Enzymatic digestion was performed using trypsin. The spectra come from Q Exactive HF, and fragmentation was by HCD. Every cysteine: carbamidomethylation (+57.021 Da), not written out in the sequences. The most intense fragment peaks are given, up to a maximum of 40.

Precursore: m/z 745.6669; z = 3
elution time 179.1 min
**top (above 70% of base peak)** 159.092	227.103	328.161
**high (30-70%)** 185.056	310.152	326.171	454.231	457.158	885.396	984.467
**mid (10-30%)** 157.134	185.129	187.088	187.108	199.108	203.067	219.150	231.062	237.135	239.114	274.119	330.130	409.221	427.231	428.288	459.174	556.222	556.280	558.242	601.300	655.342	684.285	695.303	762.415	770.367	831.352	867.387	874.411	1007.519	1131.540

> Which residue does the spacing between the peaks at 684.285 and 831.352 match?
The difference is 147.067, which corresponds to phenylalanine (F), residue mass 147.068.

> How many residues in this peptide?
19 residues long.

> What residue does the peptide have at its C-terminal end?
Alanine (A)

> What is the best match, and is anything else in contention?
1. DDPEVQFSWFVDDVEVHTA (99%)

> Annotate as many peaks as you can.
{"imm(W)": 159.092, "internal PE-CO": 199.108, "a2": 203.067, "internal PE": 227.103, "b2": 231.062, "internal VH": 237.135, "internal HT": 239.114, "internal SW": 274.119, "y3-H2O": 310.152, "internal PEV": 326.171, "y3": 328.161, "internal VDD": 330.130, "y4-H2O": 409.221, "y4": 427.231, "internal PEVQ": 454.231, "b4": 457.158, "internal DDVE": 459.174, "b5": 556.222, "y5": 556.280, "internal PEVQF": 601.300, "y6": 655.342, "b6": 684.285, "y7": 770.367, "b7": 831.352, "y8-H2O": 867.387, "y8": 885.396, "y9": 984.467, "y10": 1131.540}